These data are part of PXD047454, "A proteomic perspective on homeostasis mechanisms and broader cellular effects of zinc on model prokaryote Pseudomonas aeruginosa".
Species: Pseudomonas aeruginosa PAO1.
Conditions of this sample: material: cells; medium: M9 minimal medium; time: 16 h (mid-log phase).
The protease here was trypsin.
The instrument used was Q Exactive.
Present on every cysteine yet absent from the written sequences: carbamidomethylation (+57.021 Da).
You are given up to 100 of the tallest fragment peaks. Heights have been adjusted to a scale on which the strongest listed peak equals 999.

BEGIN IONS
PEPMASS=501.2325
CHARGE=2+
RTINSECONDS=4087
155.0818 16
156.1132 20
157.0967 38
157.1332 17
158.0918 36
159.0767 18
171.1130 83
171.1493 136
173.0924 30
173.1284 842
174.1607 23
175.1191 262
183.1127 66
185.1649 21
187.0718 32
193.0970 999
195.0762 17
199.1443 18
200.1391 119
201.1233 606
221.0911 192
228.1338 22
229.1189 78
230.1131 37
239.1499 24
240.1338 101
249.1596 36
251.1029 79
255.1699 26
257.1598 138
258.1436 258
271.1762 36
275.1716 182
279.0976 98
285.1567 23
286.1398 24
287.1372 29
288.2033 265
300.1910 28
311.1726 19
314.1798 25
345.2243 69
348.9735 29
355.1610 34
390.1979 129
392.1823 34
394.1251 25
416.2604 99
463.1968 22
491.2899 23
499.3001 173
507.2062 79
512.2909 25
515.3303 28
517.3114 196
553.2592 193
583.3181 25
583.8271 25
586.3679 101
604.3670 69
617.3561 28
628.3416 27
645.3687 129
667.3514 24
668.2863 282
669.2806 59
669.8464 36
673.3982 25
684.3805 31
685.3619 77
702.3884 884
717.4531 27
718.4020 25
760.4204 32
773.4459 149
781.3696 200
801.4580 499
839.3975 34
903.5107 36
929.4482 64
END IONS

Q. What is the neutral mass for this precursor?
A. 1000.450 Da, from (m/z − 1.00728) × 2.

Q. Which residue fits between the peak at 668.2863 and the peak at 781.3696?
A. The separation is 113.0833, consistent with leucine or isoleucine (L/I) at residue mass 113.0841.

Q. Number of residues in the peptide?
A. The peptide has 8 residues.

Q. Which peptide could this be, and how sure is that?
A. GYLDYDQK
Confidence: 0.99
Competing matches: none in contention

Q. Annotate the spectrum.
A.
- 193.10: a2
- 221.09: b2
- 257.16: y2-18
- 258.14: y2-17
- 275.17: y2
- 390.20: y3
- 392.18: int(YLD)
- 394.13: int(DYD)
- 507.21: int(LDYD)
- 553.26: y4
- 668.29: y5
- 781.37: y6
Apparently also in the isolation window: SLVGQTAGIR (2+, m/z 501.29): y1 175.12, b2 201.12, y2 288.20, b3 300.19, y3 345.22, y4 416.26, y5 517.31, y6 645.37, y7 702.39, y8 801.46